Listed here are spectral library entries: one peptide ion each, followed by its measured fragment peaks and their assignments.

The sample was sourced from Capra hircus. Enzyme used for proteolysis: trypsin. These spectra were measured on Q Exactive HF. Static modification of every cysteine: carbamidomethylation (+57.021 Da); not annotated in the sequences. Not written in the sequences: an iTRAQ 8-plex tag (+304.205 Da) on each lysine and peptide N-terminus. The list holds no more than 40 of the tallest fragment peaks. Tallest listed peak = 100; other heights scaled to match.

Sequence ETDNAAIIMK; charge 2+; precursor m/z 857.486
110.071 44
138.056 28
139.087 23
143.110 20
145.100 44
147.110 30
152.718 23
157.098 23
159.105 22
171.248 27
171.503 35
171.523 30
171.553 22
175.118 26
201.182 100
203.184 94
205.191 74
219.193 33
221.196 57
223.201 25
227.424 96
293.714 22
305.211 36 cleaved tag
434.253 96 b1
451.314 45 y1
582.350 32 y2
650.329 84 b3
835.410 34 b5
906.449 94 b6
1019.537 39 b7
Estimated confidence: 0.99

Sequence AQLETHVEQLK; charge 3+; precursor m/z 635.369
101.071 7 imm(Q)
102.055 9 imm(E)
110.071 100 imm(H)
127.087 6
129.102 4
136.076 5
139.087 8
141.091 9
145.100 15
147.109 13
149.117 7
153.108 5
157.097 5
159.105 7
163.111 10
201.182 27
203.184 22
205.190 12
209.140 4
211.119 4 internal-TH-CO
219.193 21
221.194 15
223.201 7
239.114 5 internal-TH
305.209 13 cleaved tag
323.221 5
376.246 14 b1
451.316 24 y1
478.778 6
492.774 10 b6 2+
504.304 19 b2
519.308 4
538.344 4
564.400 6 y2
617.391 13 b3
746.433 17 b4
803.461 6
821.501 6 y4
829.464 13 b5-H2O
847.478 16 b5
Estimated confidence: 0.99

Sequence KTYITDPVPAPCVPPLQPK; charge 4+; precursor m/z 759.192
141.104 10
167.082 11
169.097 18 internal-PA
169.134 7
191.106 7
201.182 10
211.144 7 internal-PL
219.193 10
221.195 6
227.434 6
230.096 21 internal-PC-CO
258.091 36 internal-PC
266.151 11 internal-PAP
305.209 7 cleaved tag
329.168 6
335.172 12
339.205 7
357.161 9
398.186 6
426.180 10 internal-PAPC
436.256 18 internal-PPLQ
451.314 14 y1
492.311 59 y6 2+
501.312 13 b3 2+
548.368 53 y2
557.854 13 b4 2+
608.380 6 b5 2+
656.887 13 b6-H2O 2+
659.400 8 y3-NH3
665.398 7
665.891 100 b6 2+
714.418 17 b7 2+
737.513 8 b1
749.956 9
763.953 24 b8 2+
886.567 9 y5
983.613 24 y6
1330.790 16 b6
1331.773 7
1526.902 9 b8
Estimated confidence: 0.99

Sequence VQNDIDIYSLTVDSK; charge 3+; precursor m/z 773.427
103.092 12
106.102 12
136.076 78 imm(Y)
139.086 10
141.093 11
145.100 13
147.109 19
149.116 10
157.097 16
159.104 17
173.129 23 internal-SL-CO
201.123 21 internal-SL
201.182 31
203.184 17
205.190 17
219.193 19
221.194 13
223.201 13
251.103 8 internal-YS
284.160 8
305.209 23 cleaved tag
403.268 12
404.277 50 b1
418.292 20
451.317 23 y1
516.357 9
531.374 16
532.334 22 b2
538.346 34 y2
644.460 16
653.375 35 y3
752.445 16 y4
761.404 40 b4
853.487 16 y5
874.497 10 b5
903.527 12
918.538 11
989.518 100 b6
1102.601 30 b7
1334.688 8 b9-H2O
Estimated confidence: 0.99

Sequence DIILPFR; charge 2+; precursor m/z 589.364
112.087 8 imm(R-NH3)
147.109 6
158.093 12 y1-NH3
163.111 5
175.119 61 y1
190.098 5
201.182 18
203.184 13
205.190 8
217.134 21 internal-PF-CO
219.193 5
227.176 5 internal-II
229.118 15
245.129 18 internal-PF
262.155 9
305.161 20 y2-NH3
342.203 12
359.209 8
402.214 69 y3-NH3
419.240 39 y3
420.236 100 b1
505.324 9 a2
515.298 13 y4-NH3
532.325 25 y4
533.320 57 b2
618.409 8 a3
645.409 25 y5
646.404 46 b3
655.394 5
758.493 75 y6
768.477 6
856.494 7
873.520 85
957.535 5
959.540 8
1017.611 5
1029.609 15
1031.616 24
1035.624 26
1037.631 13
Estimated confidence: 0.95